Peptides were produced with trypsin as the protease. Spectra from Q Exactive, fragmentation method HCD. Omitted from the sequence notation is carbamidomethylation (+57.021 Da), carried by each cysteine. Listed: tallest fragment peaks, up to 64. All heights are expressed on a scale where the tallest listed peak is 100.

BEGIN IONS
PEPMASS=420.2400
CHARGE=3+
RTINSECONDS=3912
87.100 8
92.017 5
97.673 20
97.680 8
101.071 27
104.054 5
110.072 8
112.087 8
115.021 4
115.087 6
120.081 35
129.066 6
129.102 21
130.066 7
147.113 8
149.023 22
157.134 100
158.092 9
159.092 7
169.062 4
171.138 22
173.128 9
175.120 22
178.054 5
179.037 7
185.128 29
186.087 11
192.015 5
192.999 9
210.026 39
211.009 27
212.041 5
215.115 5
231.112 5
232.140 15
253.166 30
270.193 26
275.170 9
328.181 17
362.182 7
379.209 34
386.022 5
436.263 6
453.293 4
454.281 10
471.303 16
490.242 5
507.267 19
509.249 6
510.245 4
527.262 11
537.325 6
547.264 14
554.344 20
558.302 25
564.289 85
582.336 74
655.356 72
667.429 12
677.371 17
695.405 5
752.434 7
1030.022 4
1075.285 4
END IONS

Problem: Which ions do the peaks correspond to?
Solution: {"immonium Q": 101.071, "immonium R-NH3": 112.087, "immonium F": 120.081, "y1-NH3": 158.092, "y1": 175.120, "y2-NH3": 215.115, "y2": 232.140, "b2-NH3": 253.166, "b2": 270.193, "y3-NH3": 362.182, "y3": 379.209, "b4-H2O": 436.263, "b4": 454.281, "y4-NH3": 490.242, "y4": 507.267, "y5-NH3": 547.264, "a5": 554.344, "y5": 564.289, "b5": 582.336, "y6": 677.371, "b7": 752.434}

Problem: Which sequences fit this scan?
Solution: IRPSQIGQFGR (prob. 99%)

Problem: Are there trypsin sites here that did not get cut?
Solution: Zero.